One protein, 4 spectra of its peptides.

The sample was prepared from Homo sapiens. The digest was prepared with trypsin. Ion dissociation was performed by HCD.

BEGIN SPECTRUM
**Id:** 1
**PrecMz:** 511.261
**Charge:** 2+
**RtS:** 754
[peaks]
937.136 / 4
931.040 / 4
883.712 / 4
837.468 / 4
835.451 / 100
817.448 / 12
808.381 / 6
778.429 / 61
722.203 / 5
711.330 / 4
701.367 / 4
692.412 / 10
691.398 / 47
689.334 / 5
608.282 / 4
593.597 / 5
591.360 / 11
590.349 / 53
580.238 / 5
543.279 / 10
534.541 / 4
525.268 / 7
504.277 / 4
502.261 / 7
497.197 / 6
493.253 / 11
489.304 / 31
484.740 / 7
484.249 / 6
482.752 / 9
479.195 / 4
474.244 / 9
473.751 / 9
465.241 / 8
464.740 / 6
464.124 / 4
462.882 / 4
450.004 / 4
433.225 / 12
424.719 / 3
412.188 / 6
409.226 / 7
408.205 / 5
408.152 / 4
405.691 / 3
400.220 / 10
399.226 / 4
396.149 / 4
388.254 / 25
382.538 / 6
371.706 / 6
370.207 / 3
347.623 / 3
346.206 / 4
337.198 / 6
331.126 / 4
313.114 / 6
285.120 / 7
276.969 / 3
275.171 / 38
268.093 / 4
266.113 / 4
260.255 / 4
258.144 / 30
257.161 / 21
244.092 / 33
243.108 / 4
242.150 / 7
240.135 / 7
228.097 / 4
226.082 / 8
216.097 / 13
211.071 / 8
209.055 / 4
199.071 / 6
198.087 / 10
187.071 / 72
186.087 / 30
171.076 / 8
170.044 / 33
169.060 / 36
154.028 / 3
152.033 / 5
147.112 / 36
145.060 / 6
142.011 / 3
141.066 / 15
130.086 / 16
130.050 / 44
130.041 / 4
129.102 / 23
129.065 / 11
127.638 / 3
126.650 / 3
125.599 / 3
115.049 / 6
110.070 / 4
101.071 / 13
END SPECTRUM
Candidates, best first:
- GQ[+0.9840]GSTTTLQK (99%)
Labelled peaks: {"Q immonium": 101.071, "y1-18": 129.102, "y1-17": 130.086, "internal GS": 145.060, "y1": 147.112, "b2-18": 169.060, "b2-17": 170.044, "b2": 187.071, "a3": 216.097, "b3-18": 226.082, "internal LQ": 242.150, "b3": 244.092, "y2-18": 257.161, "y2-17": 258.144, "y2": 275.171, "b4-18": 313.114, "b4": 331.126, "y6-18^2+": 337.198, "y3": 388.254, "y8-18^2+": 409.226, "y9^2+": 482.752, "y4": 489.304, "y5": 590.349, "y6": 691.398, "y7": 778.429, "y8": 835.451}

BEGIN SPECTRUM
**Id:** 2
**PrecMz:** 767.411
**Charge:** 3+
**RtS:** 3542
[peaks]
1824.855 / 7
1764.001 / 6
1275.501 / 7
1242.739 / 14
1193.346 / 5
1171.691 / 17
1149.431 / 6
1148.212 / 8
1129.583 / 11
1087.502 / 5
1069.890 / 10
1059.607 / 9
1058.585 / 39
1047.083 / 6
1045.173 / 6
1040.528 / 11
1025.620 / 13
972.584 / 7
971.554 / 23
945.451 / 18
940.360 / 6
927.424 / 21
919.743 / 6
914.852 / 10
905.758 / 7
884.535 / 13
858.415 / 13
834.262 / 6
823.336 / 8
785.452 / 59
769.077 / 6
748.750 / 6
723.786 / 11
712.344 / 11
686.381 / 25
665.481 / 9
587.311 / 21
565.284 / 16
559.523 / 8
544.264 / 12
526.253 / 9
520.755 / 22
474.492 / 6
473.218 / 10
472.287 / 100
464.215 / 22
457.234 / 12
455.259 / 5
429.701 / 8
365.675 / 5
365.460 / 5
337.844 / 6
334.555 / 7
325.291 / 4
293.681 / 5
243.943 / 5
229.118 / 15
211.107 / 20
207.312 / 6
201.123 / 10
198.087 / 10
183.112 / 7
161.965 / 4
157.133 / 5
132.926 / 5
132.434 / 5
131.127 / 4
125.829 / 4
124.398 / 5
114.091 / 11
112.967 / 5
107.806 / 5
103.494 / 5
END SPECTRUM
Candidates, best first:
- [+42.0106]-VSLDSWQSLALSSVVVDPSIR (99%)
Labelled peaks: {"a1": 114.091, "a2": 201.123, "b2-18": 211.107, "b2": 229.118, "y4-17": 455.259, "b4": 457.234, "y4": 472.287, "b5-18": 526.253, "b5": 544.264, "y5": 587.311, "y6": 686.381, "b6-18": 712.344, "y7": 785.452, "b7": 858.415, "y8": 884.535, "b8-18": 927.424, "y9": 971.554, "y10": 1058.585, "y11": 1171.691}

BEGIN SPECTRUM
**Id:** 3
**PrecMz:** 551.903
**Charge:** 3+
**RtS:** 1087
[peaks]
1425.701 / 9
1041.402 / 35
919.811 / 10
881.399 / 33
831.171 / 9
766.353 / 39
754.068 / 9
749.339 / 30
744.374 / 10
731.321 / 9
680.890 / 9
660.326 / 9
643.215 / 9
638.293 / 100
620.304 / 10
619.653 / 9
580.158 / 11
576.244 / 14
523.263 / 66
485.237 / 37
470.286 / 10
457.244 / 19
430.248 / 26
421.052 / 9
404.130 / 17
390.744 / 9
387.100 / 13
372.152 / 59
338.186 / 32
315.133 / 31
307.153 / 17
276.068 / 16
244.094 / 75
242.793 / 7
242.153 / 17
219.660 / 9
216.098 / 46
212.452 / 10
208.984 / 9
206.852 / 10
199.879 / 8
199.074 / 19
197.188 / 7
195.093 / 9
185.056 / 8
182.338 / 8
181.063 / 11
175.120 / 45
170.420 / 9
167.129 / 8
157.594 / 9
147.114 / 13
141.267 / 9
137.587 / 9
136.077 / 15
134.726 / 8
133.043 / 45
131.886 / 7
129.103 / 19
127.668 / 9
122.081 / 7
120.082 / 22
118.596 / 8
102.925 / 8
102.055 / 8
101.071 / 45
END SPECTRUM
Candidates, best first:
- NEAGLQC[+57.0215]DQN[+0.9840]GQYR (99%)
Labelled peaks: {"Q immonium": 101.071, "E immonium": 102.055, "C(cam) immonium": 133.043, "Y immonium": 136.077, "y1": 175.120, "a2": 216.098, "internal LQ": 242.153, "b2": 244.094, "internal C[+57.0215]D": 276.068, "b3": 315.133, "y2": 338.186, "b4": 372.152, "a5": 457.244, "b5": 485.237, "y4": 523.263, "y9-18^2+": 576.244, "y5": 638.293, "y6-17": 749.339, "y6": 766.353, "y8": 1041.402}

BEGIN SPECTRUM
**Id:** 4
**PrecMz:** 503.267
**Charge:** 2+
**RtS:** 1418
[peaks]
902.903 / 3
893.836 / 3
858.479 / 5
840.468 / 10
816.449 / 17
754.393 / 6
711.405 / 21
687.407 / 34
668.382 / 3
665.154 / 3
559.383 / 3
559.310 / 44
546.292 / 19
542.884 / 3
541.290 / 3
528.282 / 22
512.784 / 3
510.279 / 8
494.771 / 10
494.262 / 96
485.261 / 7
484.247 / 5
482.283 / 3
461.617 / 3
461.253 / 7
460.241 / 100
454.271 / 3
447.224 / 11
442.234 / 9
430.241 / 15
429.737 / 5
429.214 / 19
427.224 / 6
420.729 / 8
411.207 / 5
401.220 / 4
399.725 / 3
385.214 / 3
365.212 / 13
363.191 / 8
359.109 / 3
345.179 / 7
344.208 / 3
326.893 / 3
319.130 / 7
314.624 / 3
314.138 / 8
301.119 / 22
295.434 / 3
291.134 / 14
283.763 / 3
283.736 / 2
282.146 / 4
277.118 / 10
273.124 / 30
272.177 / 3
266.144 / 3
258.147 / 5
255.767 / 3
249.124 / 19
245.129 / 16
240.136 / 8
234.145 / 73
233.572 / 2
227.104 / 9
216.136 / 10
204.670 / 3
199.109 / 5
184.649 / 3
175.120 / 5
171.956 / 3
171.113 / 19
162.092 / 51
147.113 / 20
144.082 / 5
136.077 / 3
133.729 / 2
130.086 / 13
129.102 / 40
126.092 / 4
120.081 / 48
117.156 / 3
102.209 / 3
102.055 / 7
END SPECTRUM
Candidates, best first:
- [+42.0106]-FEKVPESK (99%)
Labelled peaks: {"E immonium": 102.055, "F immonium": 120.081, "y1-18": 129.102, "y1-17": 130.086, "y1": 147.113, "a1": 162.092, "internal PE-28": 199.109, "y2-18": 216.136, "internal PE": 227.104, "y2": 234.145, "internal EK-18": 240.136, "internal EK": 258.147, "a2": 291.134, "b2-18": 301.119, "internal PES": 314.138, "b2": 319.130, "y6^2+": 344.208, "y3-18": 345.179, "y3": 363.191, "y7-18^2+": 399.725, "b3-18": 429.214, "y4-18": 442.234, "b3": 447.224, "internal EKVP": 454.271, "y4": 460.241, "precursor-18^2+": 494.262, "b4-18": 528.282, "b4": 546.292, "y5": 559.310, "y6": 687.407, "y7": 816.449}

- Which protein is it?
  Thyroglobulin (TG, P01266).